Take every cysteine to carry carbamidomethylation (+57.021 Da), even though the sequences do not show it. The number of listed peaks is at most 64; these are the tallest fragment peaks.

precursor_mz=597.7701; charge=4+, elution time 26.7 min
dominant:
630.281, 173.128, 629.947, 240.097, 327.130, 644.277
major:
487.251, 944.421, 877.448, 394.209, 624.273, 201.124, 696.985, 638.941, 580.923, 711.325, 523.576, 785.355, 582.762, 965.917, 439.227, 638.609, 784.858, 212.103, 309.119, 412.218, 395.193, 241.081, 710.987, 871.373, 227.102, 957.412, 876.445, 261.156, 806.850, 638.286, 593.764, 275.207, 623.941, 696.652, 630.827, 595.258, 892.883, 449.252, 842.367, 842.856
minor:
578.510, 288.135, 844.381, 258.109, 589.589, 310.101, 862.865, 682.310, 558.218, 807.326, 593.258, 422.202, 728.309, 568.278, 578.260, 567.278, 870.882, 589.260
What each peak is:
* 275.207 = y2
* 523.576 = y12^3+
* 580.923 = y14^3+
* 593.258 = precursor-H2O^4+
* 629.947 = y15^3+
* 630.281 = b5-H2O
* 638.286 = y10^2+
* 696.652 = y17^3+
* 696.985 = y17^3+ isotope
* 784.858 = y12^2+
* 785.355 = y12^2+ isotope
* 842.367 = y13^2+
* 870.882 = y14^2+
* 944.421 = y15^2+
* 957.412 = b8
Likeliest peptide: [Carbamyl]-EQSIFGDHRDEEEETHMKK
Estimated probability: 85%
Mods: carbamylation on the N-terminus
Chemical formula: C98H150N30O38S
Cleavages seen: 8 of 18
From protein: Drebrin (DBN1, Q16643)
Location: 253-271
Protein's organism: Homo sapiens
Residues the ladder does not order: E1-Q2, S3-I4, D10-M17

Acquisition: The sample derives from Homo sapiens. Conditions of this sample: strain: LoVo. Protease: trypsin. Note that fragmentation was by HCD.